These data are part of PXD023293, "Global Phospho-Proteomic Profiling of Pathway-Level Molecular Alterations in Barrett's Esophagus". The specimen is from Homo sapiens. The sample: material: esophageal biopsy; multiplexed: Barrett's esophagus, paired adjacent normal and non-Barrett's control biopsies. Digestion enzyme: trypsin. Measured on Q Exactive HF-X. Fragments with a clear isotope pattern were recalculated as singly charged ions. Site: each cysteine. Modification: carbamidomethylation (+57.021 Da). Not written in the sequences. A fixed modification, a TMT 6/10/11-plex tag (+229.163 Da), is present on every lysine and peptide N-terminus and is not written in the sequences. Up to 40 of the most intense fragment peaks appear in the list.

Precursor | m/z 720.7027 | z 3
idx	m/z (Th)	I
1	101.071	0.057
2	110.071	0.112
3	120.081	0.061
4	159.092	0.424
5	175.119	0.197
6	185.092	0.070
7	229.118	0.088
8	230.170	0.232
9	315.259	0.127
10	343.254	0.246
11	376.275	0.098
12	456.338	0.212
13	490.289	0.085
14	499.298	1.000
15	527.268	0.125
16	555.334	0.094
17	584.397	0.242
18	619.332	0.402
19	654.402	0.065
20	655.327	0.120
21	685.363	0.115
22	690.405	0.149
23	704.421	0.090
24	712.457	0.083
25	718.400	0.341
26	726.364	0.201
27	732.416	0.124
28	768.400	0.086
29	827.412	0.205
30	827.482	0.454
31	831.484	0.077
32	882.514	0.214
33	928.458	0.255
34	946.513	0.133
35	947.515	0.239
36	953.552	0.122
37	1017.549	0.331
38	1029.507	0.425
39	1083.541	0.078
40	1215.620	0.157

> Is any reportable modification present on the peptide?
Yes. What should be reported: oxidation on M10.

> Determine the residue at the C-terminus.
Arginine (R).

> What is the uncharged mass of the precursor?
2159.086 Da, obtained as 3 × (m/z − 1.00728).

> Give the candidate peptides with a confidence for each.
* ILQQDWSDLM[+15.9949]ADPAGVR, confident, 99%

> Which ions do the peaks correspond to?
* 175.12 = y1
* 499.30 = y5
* 685.36 = y7
* 343.25 = b1
* 456.34 = b2
* 584.40 = b3
* 712.46 = b4
* 827.48 = b5
* 1215.62 = b8
* 768.40 = y8-CH4SO
* 928.46 = y9-NH3
* 1083.54 = y11-CH4SO
* 315.26 = a1
* 229.12 = internal-DL
* 101.07 = imm. Q
* 159.09 = imm. W
* 230.17 = tag ion

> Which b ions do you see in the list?
b1, b2, b3, b4, b5 and b8.

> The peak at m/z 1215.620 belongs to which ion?
What appears at m/z 1215.620 is b8, namely the first 8 residues (ILQQDWSD), charge 1+.

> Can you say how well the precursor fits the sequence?
Calc. m/z 720.7034, error -1.0 ppm.